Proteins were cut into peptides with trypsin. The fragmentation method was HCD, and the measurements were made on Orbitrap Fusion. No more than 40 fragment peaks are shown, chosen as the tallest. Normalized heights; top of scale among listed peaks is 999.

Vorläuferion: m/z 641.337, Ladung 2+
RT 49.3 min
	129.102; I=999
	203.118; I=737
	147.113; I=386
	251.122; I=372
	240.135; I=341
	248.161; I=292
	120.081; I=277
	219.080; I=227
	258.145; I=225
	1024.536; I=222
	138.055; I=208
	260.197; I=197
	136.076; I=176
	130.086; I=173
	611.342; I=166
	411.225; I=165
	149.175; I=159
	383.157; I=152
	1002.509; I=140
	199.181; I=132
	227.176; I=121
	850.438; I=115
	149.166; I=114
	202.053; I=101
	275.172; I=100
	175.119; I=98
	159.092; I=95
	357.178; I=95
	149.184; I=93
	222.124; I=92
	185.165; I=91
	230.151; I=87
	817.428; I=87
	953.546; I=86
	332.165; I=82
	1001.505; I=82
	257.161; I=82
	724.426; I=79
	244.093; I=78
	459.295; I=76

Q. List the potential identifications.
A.
1. EKGENISLYTK - 99%

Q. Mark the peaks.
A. 147.11 is y1 | 248.16 is y2 | 411.23 is y3 | 611.34 is y5 | 724.43 is y6 | 1024.54 is y9 | 258.15 is b2 | 129.10 is y1-H2O | 130.09 is y1-NH3 | 240.14 is b2-H2O | 230.15 is a2 | 357.18 is internal-ENI | 136.08 is Imm-Y

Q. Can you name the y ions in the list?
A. y1, y2, y3, y5, y6 and y9.

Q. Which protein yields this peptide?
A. Outer membrane efflux protein (tolC2, D5RFV2), residues 165 to 175.

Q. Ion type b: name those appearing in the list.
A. b2.

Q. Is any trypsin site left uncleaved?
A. 1, after K2.